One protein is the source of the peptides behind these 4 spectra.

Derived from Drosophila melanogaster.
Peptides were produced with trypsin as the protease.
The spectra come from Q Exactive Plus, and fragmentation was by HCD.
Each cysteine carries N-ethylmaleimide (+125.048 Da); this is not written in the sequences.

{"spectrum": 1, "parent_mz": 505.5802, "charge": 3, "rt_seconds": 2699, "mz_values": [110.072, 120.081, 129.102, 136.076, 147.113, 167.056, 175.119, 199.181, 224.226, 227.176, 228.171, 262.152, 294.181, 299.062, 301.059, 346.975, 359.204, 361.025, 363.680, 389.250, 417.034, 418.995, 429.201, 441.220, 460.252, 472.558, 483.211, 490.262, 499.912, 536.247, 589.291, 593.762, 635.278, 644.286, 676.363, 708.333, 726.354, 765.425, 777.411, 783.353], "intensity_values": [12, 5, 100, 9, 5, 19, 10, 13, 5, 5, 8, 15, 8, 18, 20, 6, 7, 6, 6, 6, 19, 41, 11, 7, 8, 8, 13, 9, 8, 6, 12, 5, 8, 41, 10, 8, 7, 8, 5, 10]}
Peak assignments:
y1 175.12
y2 262.15
y3 359.20
y4 460.25
y5 589.29
y6 726.35
y6^2 363.68
y7^2 429.20
y9^2 536.25
y10^2 593.76
y11^2 644.29
y12^2 708.33
y12^3 472.56
b2 228.17
y11-H2O^2 635.28
imm(H) 110.07
Peptide candidates:
1. VKTDVDMHETPSR [0.99]

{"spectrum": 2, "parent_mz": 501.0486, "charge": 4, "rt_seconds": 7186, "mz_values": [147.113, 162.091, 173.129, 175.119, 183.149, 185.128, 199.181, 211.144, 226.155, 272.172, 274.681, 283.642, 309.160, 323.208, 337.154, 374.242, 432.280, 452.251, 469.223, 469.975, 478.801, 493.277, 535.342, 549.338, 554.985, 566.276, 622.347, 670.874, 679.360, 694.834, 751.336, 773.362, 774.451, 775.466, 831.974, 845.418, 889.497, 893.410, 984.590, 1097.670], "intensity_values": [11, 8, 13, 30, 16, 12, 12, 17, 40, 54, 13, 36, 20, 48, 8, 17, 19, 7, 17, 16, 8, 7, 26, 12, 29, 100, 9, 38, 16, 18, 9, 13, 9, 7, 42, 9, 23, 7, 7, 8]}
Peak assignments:
y1 175.12
y3 469.22
y4 566.28
y4^2 283.64
y5 679.36
y7 889.50
y10^2 622.35
y11^2 670.87
y14^2 831.97
y14^3 554.99
b2 211.14
b9 984.59
a2 183.15
internal PK 226.16
internal PKP 323.21
internal KPPE 452.25
Peptide candidates:
1. LPKPPKPPEKPILPYMR [0.99]

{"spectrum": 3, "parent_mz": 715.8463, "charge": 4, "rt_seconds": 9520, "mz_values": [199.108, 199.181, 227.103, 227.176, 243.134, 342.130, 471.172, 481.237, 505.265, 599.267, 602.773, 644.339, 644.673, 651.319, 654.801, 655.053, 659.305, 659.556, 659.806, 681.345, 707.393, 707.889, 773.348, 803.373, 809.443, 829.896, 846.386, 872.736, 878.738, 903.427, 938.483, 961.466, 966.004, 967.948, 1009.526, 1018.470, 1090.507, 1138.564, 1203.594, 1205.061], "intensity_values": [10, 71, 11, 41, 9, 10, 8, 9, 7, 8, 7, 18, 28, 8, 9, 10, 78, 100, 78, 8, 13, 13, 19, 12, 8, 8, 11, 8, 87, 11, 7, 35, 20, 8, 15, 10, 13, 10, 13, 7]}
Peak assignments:
y5 681.35
y6 809.44
y7 938.48
y8 1009.53
y8^2 505.27
y9 1138.56
y10^2 651.32
y12^2 773.35
y13^2 829.90
y14^2 903.43
y15^2 967.95
y16^2 1018.47
y19^3 803.37
y20^3 846.39
y21^3 878.74
y21^4 659.31
b2 227.18
a2 199.18
internal PE-CO 199.11
internal PE 227.10
internal LE 243.13
internal PED 342.13
internal PEDE 471.17
internal PEDEK 599.27
y21^4 13C 659.56
y21^4 13C2 659.81
Peptide candidates:
1. LLPEDEKTEFIDEYEAEKLEYEK [0.99]

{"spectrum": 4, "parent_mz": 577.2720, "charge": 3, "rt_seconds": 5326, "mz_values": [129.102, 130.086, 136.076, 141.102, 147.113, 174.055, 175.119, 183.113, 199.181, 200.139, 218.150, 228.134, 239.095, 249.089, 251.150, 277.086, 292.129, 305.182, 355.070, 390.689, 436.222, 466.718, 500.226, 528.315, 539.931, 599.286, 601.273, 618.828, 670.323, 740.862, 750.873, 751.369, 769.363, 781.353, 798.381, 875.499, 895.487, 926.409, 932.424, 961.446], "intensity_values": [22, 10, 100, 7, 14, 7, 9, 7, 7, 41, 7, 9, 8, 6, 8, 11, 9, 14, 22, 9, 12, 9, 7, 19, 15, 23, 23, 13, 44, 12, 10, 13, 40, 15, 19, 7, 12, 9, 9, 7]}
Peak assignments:
y1 147.11
y2 218.15
y3 305.18
y4 436.22
y5 599.29
y6 670.32
y7 798.38
y8 961.45
b4 500.23
b5 601.27
b7 769.36
b8 932.42
b8^2 466.72
y1-H2O 129.10
y1-NH3 130.09
y2-H2O 200.14
y7-NH3 781.35
y7-H2O^2 390.69
internal YQ 292.13
imm(Y) 136.08
Peptide candidates:
1. AYHQTPAYQAYMSAK [0.99]

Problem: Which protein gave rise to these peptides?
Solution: Brahma-associated protein 111kD (Bap111, Q9BIW6).

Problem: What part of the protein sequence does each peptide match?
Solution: LPKPPKPPEKPILPYMR (82-98), LLPEDEKTEFIDEYEAEKLEYEK (129-151), AYHQTPAYQAYMSAK (155-169), VKTDVDMHETPSR (172-184).

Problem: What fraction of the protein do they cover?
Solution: Of 749 residues, they cover 68 (9%).